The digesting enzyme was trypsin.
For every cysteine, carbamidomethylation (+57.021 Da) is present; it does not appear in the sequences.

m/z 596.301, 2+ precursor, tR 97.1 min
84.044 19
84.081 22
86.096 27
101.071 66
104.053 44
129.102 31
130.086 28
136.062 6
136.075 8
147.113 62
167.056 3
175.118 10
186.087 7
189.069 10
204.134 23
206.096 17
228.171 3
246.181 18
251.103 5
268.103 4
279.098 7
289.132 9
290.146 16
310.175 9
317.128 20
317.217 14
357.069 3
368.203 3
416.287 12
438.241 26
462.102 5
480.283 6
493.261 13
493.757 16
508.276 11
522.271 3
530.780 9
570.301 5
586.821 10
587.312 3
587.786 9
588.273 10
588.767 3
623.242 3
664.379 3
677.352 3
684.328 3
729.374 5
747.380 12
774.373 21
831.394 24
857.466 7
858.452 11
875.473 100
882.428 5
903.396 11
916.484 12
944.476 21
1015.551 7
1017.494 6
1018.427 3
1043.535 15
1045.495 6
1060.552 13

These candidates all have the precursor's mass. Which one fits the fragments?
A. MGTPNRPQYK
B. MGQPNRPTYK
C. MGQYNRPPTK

Choice B (MGQPNRPTYK).

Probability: 0.99
Assigned peaks: 84.044 -> immonium Q-NH3, 84.081 -> immonium K-NH3, 101.071 -> immonium Q, 104.053 -> immonium M, 129.102 -> y1-H2O, 130.086 -> y1-NH3, 136.075 -> immonium Y, 147.113 -> y1, 186.087 -> internal-GQ, 189.069 -> b2, 289.132 -> a3, 310.175 -> y2, 317.128 -> b3, 368.203 -> internal-PNR, 438.241 -> y7^2+, 493.261 -> y8-H2O^2+, 493.757 -> y8-NH3^2+, 508.276 -> y4, 522.271 -> y9-NH3^2+, 530.780 -> y9^2+, 587.786 -> prec-NH3^2+, 664.379 -> y5, 684.328 -> b6, 857.466 -> y7-H2O, 858.452 -> y7-NH3, 875.473 -> y7, 882.428 -> b8, 1017.494 -> a9, 1043.535 -> y9-NH3, 1045.495 -> b9, 1060.552 -> y9